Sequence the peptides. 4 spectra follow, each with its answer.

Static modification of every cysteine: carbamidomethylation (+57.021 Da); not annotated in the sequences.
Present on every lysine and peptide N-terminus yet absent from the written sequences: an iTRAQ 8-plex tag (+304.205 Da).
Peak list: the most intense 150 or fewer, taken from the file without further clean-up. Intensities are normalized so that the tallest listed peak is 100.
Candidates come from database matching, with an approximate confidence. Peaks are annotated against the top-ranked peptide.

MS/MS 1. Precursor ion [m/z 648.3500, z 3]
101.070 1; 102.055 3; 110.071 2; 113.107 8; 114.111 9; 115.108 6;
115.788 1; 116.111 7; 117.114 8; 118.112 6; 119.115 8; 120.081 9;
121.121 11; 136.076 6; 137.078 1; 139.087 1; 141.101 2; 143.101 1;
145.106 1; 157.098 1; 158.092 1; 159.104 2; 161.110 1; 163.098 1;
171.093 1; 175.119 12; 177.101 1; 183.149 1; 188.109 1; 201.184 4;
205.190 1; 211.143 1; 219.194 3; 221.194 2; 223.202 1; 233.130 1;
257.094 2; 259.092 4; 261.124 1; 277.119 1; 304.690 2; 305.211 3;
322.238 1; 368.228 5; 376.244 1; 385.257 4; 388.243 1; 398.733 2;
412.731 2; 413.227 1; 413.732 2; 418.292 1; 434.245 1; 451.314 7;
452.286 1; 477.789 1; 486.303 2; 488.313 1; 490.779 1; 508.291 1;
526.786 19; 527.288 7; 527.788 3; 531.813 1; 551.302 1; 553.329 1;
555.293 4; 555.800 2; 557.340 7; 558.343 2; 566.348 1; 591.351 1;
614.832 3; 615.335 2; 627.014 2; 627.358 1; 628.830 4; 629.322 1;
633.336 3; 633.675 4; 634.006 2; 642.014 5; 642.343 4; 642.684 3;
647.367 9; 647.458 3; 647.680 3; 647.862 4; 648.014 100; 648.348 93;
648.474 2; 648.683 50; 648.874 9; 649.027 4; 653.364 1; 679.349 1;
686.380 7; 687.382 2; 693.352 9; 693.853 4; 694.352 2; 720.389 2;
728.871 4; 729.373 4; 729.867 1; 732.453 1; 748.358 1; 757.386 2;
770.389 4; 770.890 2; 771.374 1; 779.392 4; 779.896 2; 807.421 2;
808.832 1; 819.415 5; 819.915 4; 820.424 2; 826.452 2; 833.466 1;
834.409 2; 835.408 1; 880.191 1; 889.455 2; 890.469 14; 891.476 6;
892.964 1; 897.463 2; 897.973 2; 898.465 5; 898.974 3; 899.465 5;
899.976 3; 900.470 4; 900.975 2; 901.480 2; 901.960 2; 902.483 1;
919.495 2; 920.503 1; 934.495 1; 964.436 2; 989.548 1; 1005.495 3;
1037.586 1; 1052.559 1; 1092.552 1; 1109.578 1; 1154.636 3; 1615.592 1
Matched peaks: 175.119 = y1; 385.257 = y3; 486.303 = y4; 557.340 = y5; 686.380 = y6; 890.469 = y8; 1005.495 = y9; 452.286 = b1; 304.690 = b2++; 412.731 = b4++; 1052.559 = b6; 526.786 = b6++; 1109.578 = b7; 555.293 = b7++; 628.830 = b8++; 693.352 = b9++; 728.871 = b10++; 779.392 = b11++; 158.092 = y1-NH3; 368.228 = y3-NH3; 591.351 = b2-NH3; 720.389 = b3-NH3; 807.421 = b4-NH3; 1092.552 = b7-NH3; 770.389 = b11-H2O++; 819.415 = b12-NH3++; 642.014 = prec-H2O+++; 648.014 = prec+++; 183.149 = internal-PI-CO; 211.143 = internal-PI; 277.119 = internal-FE; 102.055 = immonium E; 305.211 = intact tag; 113.107 = reporter; 114.111 = reporter; 115.108 = reporter; 116.111 = reporter; 117.114 = reporter; 118.112 = reporter; 119.115 = reporter; 121.121 = reporter; 527.288 = b6++ M+1; 527.788 = b6++ M+2; 555.800 = b7++ M+1; 558.343 = y5 M+1; 642.343 = prec-H2O+++ M+1; 648.348 = prec+++ M+1; 648.683 = prec+++ M+2; 687.382 = y6 M+1; 693.853 = b9++ M+1; 694.352 = b9++ M+2; 729.373 = b10++ M+1; 770.890 = b11-H2O++ M+1; 779.896 = b11++ M+1; 819.915 = b12-NH3++ M+1; 820.424 = b12-NH3++ M+2; 891.476 = y8 M+1
Rank 1: FRESLDGFEATPIR with an M+1 precursor [0.99]

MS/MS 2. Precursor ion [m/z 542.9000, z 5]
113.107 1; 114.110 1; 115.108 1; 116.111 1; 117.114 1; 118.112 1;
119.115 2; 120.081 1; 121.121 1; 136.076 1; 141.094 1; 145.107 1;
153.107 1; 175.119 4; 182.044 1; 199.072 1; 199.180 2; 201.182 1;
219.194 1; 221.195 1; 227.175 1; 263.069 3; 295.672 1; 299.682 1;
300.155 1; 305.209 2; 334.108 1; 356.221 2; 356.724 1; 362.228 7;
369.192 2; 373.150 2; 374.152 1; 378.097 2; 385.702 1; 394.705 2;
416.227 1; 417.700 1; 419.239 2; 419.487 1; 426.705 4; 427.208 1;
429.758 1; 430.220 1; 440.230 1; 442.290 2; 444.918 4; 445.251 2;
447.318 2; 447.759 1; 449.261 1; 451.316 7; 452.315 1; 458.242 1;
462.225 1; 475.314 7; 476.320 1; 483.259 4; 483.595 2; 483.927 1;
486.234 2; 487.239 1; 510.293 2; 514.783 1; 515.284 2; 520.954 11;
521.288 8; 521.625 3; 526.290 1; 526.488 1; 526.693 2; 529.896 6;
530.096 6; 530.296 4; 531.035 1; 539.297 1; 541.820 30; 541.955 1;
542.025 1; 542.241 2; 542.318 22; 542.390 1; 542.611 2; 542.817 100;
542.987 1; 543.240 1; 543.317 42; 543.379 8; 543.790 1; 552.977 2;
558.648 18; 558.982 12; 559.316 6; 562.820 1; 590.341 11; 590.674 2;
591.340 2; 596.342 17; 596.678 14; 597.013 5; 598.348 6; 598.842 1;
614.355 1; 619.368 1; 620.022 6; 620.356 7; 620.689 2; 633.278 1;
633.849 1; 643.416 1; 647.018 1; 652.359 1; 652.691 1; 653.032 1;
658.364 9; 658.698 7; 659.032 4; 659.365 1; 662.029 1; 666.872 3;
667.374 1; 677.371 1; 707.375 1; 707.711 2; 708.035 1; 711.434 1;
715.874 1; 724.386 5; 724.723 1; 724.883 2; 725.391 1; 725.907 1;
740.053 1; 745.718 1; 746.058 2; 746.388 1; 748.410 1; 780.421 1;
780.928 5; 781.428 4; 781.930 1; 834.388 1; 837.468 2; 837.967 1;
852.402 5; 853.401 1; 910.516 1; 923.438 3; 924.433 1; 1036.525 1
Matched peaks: 175.119 = y1; 449.261 = y8++; 562.820 = y10++; 598.348 = y11++; 666.872 = y12++; 444.918 = y12+++; 724.386 = y13++; 483.259 = y13+++; 780.928 = y14++; 520.954 = y14+++; 837.468 = y15++; 558.648 = y15+++; 596.342 = y16+++; 620.022 = y17+++; 658.364 = y18+++; 707.375 = y19+++; 745.718 = y20+++; 362.228 = b1; 475.314 = b2; 590.341 = b3; 852.402 = b5; 923.438 = b6; 1036.525 = b7; 715.874 = y13-NH3++; 834.388 = b5-H2O; 447.318 = a2; 529.896 = prec-CH4SO^5; 539.297 = prec-NH3^5; 199.180 = internal-LI-CO; 227.175 = internal-LI; 263.069 = internal-DM[Oxidation]; 300.155 = internal-DAL; 334.108 = internal-M[Oxidation]DA; 378.097 = internal-DM[Oxidation]D; 113.107 = reporter; 114.110 = reporter; 115.108 = reporter; 116.111 = reporter; 117.114 = reporter; 118.112 = reporter; 119.115 = reporter; 121.121 = reporter; 445.251 = y12+++ M+1; 476.320 = b2 M+1; 483.595 = y13+++ M+1; 483.927 = y13+++ M+2; 521.288 = y14+++ M+1; 521.625 = y14+++ M+2; 530.096 = prec-CH4SO^5 M+1; 530.296 = prec-CH4SO^5 M+2; 558.982 = y15+++ M+1; 559.316 = y15+++ M+2; 591.340 = b3 M+1; 596.678 = y16+++ M+1; 597.013 = y16+++ M+2; 620.356 = y17+++ M+1; 620.689 = y17+++ M+2; 658.698 = y18+++ M+1; 659.032 = y18+++ M+2; 659.365 = y18+++ M+3; 667.374 = y12++ M+1; 707.711 = y19+++ M+1; 724.883 = y13++ M+1; 725.391 = y13++ M+2; 746.058 = y20+++ M+1; 746.388 = y20+++ M+2; 781.428 = y14++ M+1; 781.930 = y14++ M+2; 837.967 = y15++ M+1; 853.401 = b5 M+1; 924.433 = b6 M+1
Rank 1: GLDM[Oxidation]DALIIDHAQVNRAPAGRR with an M+1 precursor [0.99]

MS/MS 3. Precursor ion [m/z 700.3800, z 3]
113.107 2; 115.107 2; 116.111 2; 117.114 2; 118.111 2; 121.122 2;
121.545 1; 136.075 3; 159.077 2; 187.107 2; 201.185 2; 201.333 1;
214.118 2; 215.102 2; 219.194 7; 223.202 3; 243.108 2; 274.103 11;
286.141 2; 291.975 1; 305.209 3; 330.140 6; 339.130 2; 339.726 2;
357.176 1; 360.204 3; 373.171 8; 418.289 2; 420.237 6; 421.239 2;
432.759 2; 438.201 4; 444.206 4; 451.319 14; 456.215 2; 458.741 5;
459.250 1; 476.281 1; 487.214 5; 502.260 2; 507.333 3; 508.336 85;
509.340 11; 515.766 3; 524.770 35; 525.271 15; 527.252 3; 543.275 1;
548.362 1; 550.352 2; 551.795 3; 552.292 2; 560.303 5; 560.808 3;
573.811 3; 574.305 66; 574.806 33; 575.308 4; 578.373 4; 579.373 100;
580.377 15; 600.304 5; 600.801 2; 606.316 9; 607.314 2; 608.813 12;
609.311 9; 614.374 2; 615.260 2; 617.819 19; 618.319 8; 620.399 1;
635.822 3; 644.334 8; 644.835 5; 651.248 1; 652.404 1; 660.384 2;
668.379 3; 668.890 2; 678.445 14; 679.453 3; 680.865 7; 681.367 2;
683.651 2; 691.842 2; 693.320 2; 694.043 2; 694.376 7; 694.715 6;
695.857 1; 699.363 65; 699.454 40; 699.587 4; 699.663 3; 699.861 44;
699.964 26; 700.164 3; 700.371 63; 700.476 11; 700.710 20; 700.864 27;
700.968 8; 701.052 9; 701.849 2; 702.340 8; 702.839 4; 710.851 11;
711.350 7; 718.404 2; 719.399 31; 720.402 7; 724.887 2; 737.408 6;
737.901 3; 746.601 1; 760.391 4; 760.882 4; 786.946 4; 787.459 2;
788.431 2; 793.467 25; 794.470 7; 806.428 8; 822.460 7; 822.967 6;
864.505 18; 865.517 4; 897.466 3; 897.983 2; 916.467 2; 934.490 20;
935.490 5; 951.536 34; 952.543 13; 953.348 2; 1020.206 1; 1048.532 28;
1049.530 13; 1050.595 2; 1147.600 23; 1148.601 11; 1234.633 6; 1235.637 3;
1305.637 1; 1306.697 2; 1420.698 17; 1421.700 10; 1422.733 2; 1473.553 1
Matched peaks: 451.319 = y1; 508.336 = y2; 579.373 = y3; 678.445 = y4; 339.726 = y4++; 793.467 = y5; 864.505 = y6; 432.759 = y6++; 951.536 = y7; 1050.595 = y8; 560.303 = y13+++; 420.237 = b1; 606.316 = b2; 719.399 = b3; 806.428 = b4; 934.490 = b5; 1048.532 = b6; 1147.600 = b7; 1234.633 = b8; 1420.698 = b10; 788.431 = b4-H2O; 916.467 = b5-H2O; 694.043 = prec-H2O+++; 694.376 = prec-NH3+++; 159.077 = internal-SA; 187.107 = internal-VS; 214.118 = internal-NV; 215.102 = internal-DV; 243.108 = internal-QN; 274.103 = internal-SAD; 286.141 = internal-ADV; 330.140 = internal-SQN; 357.176 = internal-ADVA; 373.171 = internal-VSAD; 305.209 = intact tag; 113.107 = reporter; 115.107 = reporter; 116.111 = reporter; 117.114 = reporter; 118.111 = reporter; 121.122 = reporter; 421.239 = b1 M+1; 509.340 = y2 M+1; 580.377 = y3 M+1; 607.314 = b2 M+1; 679.453 = y4 M+1; 694.715 = prec-NH3+++ M+1; 720.402 = b3 M+1; 794.470 = y5 M+1; 935.490 = b5 M+1; 952.543 = y7 M+1; 1049.530 = b6 M+1; 1148.601 = b7 M+1; 1235.637 = b8 M+1; 1421.700 = b10 M+1
Rank 1: DWISQNVSADVAGK with an M+1 precursor [0.99]

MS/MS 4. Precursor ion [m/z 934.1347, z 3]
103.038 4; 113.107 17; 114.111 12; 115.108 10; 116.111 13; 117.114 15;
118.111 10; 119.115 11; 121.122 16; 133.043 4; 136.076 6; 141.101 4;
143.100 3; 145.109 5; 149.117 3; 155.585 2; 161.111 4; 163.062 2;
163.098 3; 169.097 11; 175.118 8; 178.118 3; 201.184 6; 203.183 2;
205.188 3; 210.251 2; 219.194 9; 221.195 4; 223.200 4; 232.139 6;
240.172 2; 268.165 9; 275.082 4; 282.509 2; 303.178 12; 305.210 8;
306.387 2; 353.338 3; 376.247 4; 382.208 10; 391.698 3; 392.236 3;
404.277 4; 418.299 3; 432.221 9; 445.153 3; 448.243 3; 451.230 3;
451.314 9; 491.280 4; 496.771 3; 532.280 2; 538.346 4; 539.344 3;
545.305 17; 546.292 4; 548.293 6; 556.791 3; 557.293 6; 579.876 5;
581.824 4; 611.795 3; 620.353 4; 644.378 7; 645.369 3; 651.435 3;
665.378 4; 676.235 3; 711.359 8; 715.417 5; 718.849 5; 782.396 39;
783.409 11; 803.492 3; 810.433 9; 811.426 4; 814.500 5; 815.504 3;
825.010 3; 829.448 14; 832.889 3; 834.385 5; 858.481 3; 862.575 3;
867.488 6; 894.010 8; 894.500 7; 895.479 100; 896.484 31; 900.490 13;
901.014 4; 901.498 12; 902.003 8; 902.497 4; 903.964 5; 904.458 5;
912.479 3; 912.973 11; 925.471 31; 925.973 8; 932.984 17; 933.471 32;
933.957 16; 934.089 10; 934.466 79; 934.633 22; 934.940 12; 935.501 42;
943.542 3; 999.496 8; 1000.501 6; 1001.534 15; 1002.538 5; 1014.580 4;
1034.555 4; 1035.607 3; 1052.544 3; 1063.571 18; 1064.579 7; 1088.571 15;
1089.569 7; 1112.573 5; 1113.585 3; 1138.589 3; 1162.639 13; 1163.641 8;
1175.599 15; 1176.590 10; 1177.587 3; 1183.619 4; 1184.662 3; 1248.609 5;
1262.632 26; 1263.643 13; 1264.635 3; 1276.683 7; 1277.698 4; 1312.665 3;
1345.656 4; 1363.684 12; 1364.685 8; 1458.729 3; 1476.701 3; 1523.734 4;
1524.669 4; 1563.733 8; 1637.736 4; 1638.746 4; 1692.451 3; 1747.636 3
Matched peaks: 175.118 = y1; 232.139 = y2; 303.178 = y3; 432.221 = y4; 545.305 = y5; 644.378 = y6; 715.417 = y7; 829.448 = y8; 900.490 = y9; 1001.534 = y10; 1088.571 = y11; 1175.599 = y12; 1262.632 = y13; 1363.684 = y14; 1523.734 = y15; 1637.736 = y16; 376.247 = b1; 491.280 = b2; 548.293 = b3; 711.359 = b4; 782.396 = b5; 895.479 = b6; 1063.571 = b8; 1162.639 = b9; 1276.683 = b10; 811.426 = y8-H2O; 1345.656 = y14-H2O; 867.488 = a6; 141.101 = internal-PA-CO; 169.097 = internal-PA; 268.165 = internal-PAV; 275.082 = internal-NC; 382.208 = internal-PAVN; 133.043 = immonium C(cam); 136.076 = immonium Y; 305.210 = intact tag; 113.107 = reporter; 114.111 = reporter; 115.108 = reporter; 116.111 = reporter; 117.114 = reporter; 118.111 = reporter; 119.115 = reporter; 121.122 = reporter; 896.484 = b6 M+1; 901.498 = y9 M+1; 902.497 = y9 M+2; 1002.538 = y10 M+1; 1064.579 = b8 M+1; 1089.569 = y11 M+1; 1163.641 = b9 M+1; 1263.643 = y13 M+1; 1364.685 = y14 M+1; 1638.746 = y16 M+1
Rank 1: AN[Deamidated]GYAIPAVNCTSSSTANAVLEAGR with an M+1 precursor [0.90]

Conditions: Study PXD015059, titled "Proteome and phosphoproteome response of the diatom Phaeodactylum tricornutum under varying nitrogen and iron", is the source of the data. Sample species: Phaeodactylum tricornutum. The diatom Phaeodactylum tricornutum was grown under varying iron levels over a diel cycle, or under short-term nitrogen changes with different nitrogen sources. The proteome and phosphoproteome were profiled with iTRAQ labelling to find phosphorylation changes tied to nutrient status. Enzyme: trypsin. What were the spectra measured on? LTQ Orbitrap Velos.